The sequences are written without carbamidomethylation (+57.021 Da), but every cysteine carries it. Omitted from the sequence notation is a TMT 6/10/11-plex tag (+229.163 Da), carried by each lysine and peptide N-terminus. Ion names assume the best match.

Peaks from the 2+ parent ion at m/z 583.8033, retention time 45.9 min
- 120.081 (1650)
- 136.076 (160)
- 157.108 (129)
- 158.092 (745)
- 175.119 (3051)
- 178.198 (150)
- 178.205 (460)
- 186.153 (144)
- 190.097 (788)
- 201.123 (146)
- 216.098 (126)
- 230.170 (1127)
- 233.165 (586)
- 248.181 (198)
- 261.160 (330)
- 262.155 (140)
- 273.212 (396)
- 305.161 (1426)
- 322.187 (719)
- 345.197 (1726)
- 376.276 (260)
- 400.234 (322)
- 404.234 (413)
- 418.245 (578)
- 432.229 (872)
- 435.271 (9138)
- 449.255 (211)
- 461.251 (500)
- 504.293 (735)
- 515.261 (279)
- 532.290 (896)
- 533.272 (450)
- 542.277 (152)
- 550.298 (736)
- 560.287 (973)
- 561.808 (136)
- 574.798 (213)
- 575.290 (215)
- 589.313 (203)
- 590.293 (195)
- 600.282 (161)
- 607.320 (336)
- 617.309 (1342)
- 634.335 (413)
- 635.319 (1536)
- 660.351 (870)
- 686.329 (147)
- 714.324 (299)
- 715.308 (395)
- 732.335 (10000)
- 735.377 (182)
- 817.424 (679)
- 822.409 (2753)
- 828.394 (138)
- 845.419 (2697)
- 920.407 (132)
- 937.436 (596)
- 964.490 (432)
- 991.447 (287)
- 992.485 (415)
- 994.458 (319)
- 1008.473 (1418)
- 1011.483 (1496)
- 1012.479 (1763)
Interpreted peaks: 175.119 y_1, 322.187 y_2, 435.271 y_3, 550.298 y_4, 607.320 y_5, 735.377 y_6, 822.409 y_7, 345.197 b_1, 432.229 b_2, 560.287 b_3, 617.309 b_4, 732.335 b_5, 845.419 b_6, 992.485 b_7, 157.108 y_1-H2O, 158.092 y_1-NH3, 305.161 y_2-NH3, 418.245 y_3-NH3, 533.272 y_4-NH3, 590.293 y_5-NH3, 542.277 b_3-H2O, 600.282 b_4-NH3, 714.324 b_5-H2O, 715.308 b_5-NH3, 828.394 b_6-NH3, 404.234 a_2, 532.290 a_3, 589.313 a_4, 817.424 a_6, 964.490 a_7, 574.798 p-H2O 2+, 575.290 p-NH3 2+, 216.098 int(SQ), 233.165 int(LF-CO), 261.160 int(LF), 120.081 immonium F, 230.170 tag ion
Peptide call: DSQGN[+0.9840]LFR
Conf.: high, 99%
Close rivals: -
Mods: deamidation on N5
Molecular formula: C47[13C]4H80N13[15N]O17
Calculated mass: 1165.5930 Da

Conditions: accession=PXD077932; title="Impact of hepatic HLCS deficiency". The sample comes from Mus musculus. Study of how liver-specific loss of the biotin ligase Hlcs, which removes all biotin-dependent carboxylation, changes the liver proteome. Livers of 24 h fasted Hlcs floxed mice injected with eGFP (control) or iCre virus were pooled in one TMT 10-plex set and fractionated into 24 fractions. Sample conditions: run type: fraction series; material: liver; genotype: Hlcs floxed; time: 24 h fasted; tmt mix: eGFP-injected control and iCre-injected Hlcs liver knockout; fraction: 22. The digest was prepared with trypsin. Run on Orbitrap Fusion Lumos, fragmented with HCD.